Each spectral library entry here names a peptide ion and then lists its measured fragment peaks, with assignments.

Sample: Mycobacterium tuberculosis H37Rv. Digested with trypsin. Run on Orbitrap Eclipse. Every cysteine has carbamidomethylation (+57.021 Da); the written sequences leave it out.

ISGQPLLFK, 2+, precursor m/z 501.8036
- 120.080  1000 "Imm-F"
- 129.102  39 "y1-H2O"
- 132.080  32
- 133.064  78
- 157.133  72
- 159.076  209
- 169.133  60
- 173.128  65 "a2"
- 175.118  215
- 177.102  159
- 181.666  36
- 185.128  46
- 185.165  133
- 187.071  132
- 187.087  32
- 187.108  114
- 197.129  33
- 201.123  53 "b2"
- 203.139  59
- 205.097  152
- 213.159  88
- 215.102  56
- 232.141  62
- 235.108  44
- 258.123  31
- 272.171  81
- 294.182  36 "y2"
- 300.156  98
- 304.163  39
- 315.204  40
- 322.152  40
- 328.189  38
- 356.204  40
- 371.238  73
- 407.266  33 "y3"
- 417.245  95
- 435.240  81
- 448.216  44
- 516.315  248
- 548.322  37
- 561.300  94
- 564.283  100
- 566.792  67
- 587.316  376
- 617.403  143 "y5"
- 623.333  141
- 631.342  329
- 647.389  39
- 651.313  393
- 674.382  60
- 702.379  708
- 734.383  200
- 743.371  106
- 760.474  32
- 787.468  59
- 791.406  371
- 798.383  157
- 802.481  83 "y7"
- 804.461  61
- 807.374  59
- 815.461  194
- 855.403  316
- 889.513  193 "y8"
- 906.420  33
Confidence: 99%